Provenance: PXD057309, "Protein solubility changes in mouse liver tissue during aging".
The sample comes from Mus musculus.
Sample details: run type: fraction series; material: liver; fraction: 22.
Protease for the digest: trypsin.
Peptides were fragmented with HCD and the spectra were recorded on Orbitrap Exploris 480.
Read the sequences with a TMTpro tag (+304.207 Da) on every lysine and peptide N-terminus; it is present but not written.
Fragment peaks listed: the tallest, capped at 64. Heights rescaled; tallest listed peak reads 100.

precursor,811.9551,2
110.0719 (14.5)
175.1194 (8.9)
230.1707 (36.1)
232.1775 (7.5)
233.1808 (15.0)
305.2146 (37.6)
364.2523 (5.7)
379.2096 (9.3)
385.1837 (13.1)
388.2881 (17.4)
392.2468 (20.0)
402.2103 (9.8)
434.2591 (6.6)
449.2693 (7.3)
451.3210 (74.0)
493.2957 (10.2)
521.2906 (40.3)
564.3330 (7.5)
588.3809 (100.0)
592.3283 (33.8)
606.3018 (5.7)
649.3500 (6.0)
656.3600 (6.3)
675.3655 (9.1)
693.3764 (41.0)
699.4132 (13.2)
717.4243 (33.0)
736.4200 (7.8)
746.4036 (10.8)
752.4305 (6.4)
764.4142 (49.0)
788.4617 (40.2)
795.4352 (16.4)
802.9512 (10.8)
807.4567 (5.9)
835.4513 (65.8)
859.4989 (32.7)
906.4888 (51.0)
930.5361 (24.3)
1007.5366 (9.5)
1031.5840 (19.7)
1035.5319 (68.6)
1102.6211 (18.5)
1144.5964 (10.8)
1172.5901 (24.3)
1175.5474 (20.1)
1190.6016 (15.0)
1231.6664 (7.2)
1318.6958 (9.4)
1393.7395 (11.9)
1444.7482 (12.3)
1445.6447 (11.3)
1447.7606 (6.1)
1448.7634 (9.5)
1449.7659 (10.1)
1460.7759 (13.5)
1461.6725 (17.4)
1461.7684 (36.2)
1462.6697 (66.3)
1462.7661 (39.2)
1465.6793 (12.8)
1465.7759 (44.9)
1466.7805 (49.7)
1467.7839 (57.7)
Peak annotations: 451.32 y1 +K | 588.38 y2 +H | 717.42 y3 +E | 788.46 y4 +A | 859.50 y5 +A | 930.54 y6 +A | 1031.58 y7 +T | 1102.62 y8 +A | 1231.67 y9 +E | 392.25 b1 +S | 521.29 b2 +E | 592.33 b3 +A | 693.38 b4 +T | 764.41 b5 +A | 835.45 b6 +A | 906.49 b7 +A | 1035.53 b8 +E | 1172.59 b9 +H | 699.41 y3-H2O | 675.37 b4-H2O | 746.40 b5-H2O | 364.25 a1 | 493.30 a2 | 564.33 a3 | 736.42 a5 | 807.46 a6 | 1007.54 a8 | 1144.60 a9 | 802.95 p-H2O^2 | 110.07 Imm-H | 305.21 whole tag
Peptide call: SEATAAAEHK [0.99]
Modified residues: only the fixed ones
Molecular formula: C57[13C]14H117N15[15N]4O23
Theoretical neutral mass: 1621.8921 Da
Precursor mass error: +2.2 ppm
Share of listed intensity explained: 59%
Protein's organism: Mus musculus
Measured neutral mass: 1621.896 Da
Order not shown by the fragments: none